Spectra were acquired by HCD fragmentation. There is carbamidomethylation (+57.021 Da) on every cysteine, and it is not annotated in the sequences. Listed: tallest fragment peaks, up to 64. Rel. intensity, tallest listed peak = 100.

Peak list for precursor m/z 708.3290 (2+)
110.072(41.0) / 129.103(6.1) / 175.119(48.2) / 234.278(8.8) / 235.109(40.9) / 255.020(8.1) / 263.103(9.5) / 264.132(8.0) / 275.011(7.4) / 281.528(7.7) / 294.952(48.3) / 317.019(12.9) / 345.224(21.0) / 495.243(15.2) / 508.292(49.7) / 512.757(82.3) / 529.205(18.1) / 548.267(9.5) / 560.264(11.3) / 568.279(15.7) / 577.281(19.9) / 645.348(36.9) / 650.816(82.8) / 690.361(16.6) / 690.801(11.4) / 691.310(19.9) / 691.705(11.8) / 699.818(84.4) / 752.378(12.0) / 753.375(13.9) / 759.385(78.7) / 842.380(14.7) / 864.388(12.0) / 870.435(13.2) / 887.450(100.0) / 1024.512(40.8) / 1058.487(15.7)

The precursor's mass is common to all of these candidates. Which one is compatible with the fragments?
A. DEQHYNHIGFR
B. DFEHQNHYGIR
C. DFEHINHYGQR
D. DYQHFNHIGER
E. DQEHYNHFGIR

The peptide is DFEHQNHYGIR (B). Match counts for b and y ions: 2 for A, 12 for B, 8 for C, 2 for D and 3 for E.

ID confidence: confident
Annotated peaks: 175.119: y1+ | 345.224: y3+ | 508.292: y4+ | 645.348: y5+ | 759.385: y6+ | 887.450: y7+ | 1024.512: y8+ | 512.757: y8++ | 577.281: y9++ | 650.816: y10++ | 263.103: b2+ | 529.205: b4+ | 870.435: y7-NH3+ | 568.279: y9-H2O++ | 235.109: a2+ | 699.818: parent-NH3++ | 110.072: imm H